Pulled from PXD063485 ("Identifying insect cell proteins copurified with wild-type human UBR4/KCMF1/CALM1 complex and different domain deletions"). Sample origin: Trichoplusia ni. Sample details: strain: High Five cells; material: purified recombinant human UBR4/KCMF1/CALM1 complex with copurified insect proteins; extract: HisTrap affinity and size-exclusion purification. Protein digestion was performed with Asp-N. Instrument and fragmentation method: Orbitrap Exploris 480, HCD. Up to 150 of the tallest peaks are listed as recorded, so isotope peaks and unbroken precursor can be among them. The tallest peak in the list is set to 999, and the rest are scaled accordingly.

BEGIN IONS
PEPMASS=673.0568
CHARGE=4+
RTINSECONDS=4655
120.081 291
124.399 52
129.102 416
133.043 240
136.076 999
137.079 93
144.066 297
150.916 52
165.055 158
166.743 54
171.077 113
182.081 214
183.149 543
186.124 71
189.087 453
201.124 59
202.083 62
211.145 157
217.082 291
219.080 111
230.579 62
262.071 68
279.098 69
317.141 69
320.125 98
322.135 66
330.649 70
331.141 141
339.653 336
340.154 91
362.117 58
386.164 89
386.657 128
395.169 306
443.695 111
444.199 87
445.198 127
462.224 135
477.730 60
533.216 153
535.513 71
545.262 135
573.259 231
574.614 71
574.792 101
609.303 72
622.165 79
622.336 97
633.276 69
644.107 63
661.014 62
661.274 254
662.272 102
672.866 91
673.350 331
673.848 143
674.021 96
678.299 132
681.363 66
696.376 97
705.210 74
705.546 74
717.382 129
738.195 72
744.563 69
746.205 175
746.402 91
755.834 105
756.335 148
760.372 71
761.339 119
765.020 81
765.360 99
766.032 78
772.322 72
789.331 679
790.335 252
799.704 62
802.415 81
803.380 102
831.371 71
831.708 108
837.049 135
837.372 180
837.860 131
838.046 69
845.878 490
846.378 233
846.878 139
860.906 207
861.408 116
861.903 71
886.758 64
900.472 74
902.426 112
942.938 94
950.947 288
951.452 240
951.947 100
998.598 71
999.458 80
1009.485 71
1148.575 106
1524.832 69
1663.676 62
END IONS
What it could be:
1. DTC(cam)RQQPIFGIRWKC(cam)AEC(cam)SNY 90%
Mods: carbamidomethylation on C3, carbamidomethylation on C15 and carbamidomethylation on C18; Monoisotopic mass: 2688.1995 Da; Share of listed intensity explained: 53%; Bonds covered: 7 of 20; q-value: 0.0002; Source protein: RING-type E3 ubiquitin transferase (LOC113493467, A0A7E5VG57); Residues: 94-114; Observed mass: 2688.198 Da; Order not fixed by the main ion series: D1-T2, C3-R4, F9-N20
Assignments:
182.08 → y1
845.88 → y13++
902.43 → y14++
950.95 → y15++
217.08 → b2
533.22 → b4
661.27 → b5
331.14 → b5++
789.33 → b6
395.17 → b6++
443.70 → b7++
279.10 → y2-NH3
837.37 → y13-NH3++
322.14 → b5-H2O++
386.16 → b6-H2O++
386.66 → b6-NH3++
189.09 → a2
633.28 → a5
761.34 → a6
183.15 → internal PI-CO
202.08 → internal SN
211.15 → internal PI
317.14 → internal C(cam)R
445.20 → internal C(cam)RQ
573.26 → internal C(cam)RQQ
120.08 → Imm-F
133.04 → Imm-C(cam)
136.08 → Imm-Y
137.08 → Imm-Y isotope
444.20 → b7++ isotope
662.27 → b5 isotope
790.34 → b6 isotope
846.38 → y13++ isotope
846.88 → y13++ 2nd isotope
951.45 → y15++ isotope
951.95 → y15++ 2nd isotope